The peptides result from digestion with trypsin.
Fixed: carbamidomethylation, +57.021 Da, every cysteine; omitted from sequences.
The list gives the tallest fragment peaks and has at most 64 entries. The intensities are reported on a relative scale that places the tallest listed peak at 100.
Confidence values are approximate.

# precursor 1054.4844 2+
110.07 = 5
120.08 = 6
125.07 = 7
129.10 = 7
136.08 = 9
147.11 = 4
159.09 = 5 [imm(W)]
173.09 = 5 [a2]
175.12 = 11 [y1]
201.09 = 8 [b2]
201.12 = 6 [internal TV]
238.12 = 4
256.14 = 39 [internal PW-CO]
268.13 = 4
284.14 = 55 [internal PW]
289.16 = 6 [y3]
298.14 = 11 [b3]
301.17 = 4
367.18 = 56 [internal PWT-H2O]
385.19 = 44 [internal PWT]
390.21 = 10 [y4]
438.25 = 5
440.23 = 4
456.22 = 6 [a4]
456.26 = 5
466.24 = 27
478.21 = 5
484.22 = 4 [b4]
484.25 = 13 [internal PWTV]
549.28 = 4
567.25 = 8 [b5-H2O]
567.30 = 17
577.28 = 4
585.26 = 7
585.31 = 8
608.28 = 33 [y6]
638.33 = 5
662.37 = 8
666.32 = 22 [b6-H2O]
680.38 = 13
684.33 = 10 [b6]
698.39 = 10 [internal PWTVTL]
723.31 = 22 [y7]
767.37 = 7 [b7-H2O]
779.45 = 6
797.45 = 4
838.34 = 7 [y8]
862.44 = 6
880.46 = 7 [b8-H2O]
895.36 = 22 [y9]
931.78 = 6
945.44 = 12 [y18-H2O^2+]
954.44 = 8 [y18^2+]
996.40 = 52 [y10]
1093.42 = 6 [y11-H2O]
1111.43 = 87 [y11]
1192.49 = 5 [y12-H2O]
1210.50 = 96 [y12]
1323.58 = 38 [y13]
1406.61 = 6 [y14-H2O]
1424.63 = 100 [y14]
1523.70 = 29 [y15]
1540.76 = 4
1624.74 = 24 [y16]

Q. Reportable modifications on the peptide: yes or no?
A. No modification to report.

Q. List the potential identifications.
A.
* AEPWTVTLVDTGDDSMTGGR (0.99)